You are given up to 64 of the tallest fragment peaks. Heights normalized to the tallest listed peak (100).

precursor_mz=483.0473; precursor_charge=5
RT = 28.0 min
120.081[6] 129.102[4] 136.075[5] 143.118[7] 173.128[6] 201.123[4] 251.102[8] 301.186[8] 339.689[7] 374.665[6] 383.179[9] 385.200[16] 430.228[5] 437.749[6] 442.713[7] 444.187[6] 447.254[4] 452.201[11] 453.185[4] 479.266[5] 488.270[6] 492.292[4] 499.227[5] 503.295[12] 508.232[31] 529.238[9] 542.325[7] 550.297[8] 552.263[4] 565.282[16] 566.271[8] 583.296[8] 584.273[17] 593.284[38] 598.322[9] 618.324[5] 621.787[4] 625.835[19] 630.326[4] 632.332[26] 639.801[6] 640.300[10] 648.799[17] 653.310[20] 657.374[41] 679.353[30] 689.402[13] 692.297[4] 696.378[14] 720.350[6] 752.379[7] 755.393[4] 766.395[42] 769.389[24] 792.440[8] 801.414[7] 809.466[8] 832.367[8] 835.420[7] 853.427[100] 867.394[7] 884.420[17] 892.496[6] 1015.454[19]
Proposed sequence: QFGHIILTTSQGIMDHEEARK - 90%
Modified residues: none
Molecular formula: C104H167N31O33S
Precursor mass error: -2.6 ppm
Matched intensity: 46%
Backbone bonds with an ion: 9 of 20
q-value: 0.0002
Protein match: 30S ribosomal protein S8, chloroplastic (PPAR00522_LOCUS7268, A0A7S0YBE7)
Position in protein: 98-118
Measured neutral mass: 2410.200 Da
Order not fixed by the main ion series: Q1-I5, T8-Q11, G12-I13, E18-K21
Annotated peaks: 593.284 y10²⁺, 508.232 y8²⁺, 679.353 b6-NH3, 632.332 y5, 769.389 y6, 1015.454 y8, 584.273 y10-H2O²⁺, 648.799 y11-NH3²⁺, 884.420 y7, 385.200 y6²⁺, 565.282 b5-H2O, 696.378 b6, 503.295 y4, 452.201 b4-H2O, 792.440 b7-NH3, 809.466 b7, 566.271 b5-NH3, 583.296 b5, 442.713 y7²⁺, 339.689 b6-H2O²⁺, 867.394 y7-NH3, 892.496 b8-H2O, 120.081 F immonium, 499.227 y8-H2O²⁺, 129.102 y1-H2O, 453.185 b4-NH3, 755.393 b14-H2O²⁺
Further peaks fit a co-eluting peptide: ISLTEFEK/2 at m/z 483.76, with 201.123 b2, 552.263 y4, 653.310 y5, 766.395 y6, 853.427 y7

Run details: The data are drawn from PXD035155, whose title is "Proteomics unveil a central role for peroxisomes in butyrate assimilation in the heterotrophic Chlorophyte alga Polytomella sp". Sample: Polytomella sp. SAG 198.80. Experimental condition: strain: SAG 198.80; material: cells; medium: HBP medium with butyrate (1 gC/L); time: exponential growth phase. Digest: trypsin. Analysis was carried out on Q Exactive HF.